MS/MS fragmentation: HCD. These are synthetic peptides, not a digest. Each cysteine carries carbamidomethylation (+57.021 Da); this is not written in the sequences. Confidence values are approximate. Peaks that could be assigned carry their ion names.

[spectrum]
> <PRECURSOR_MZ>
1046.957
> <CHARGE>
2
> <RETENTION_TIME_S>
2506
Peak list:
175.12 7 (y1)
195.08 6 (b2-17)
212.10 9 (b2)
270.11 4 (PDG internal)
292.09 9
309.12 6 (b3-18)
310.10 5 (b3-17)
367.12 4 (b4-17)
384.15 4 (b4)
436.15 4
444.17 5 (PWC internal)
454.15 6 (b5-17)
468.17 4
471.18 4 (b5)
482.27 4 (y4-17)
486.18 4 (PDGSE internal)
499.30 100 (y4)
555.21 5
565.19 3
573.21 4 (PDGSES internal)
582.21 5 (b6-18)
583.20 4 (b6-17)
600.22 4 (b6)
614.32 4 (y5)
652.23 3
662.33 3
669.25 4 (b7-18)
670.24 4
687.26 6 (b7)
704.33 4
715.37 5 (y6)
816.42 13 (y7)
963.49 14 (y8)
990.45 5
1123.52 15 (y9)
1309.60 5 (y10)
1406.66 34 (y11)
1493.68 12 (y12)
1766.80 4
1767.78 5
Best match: NPDGSESPWCFTTDPNIR
Conf.: 99%
Chemical formula: C89H129N25O32S; Theoretical neutral mass: 2091.8956 Da; Bonds covered: 13 of 17; Neutral mass: 2091.899 Da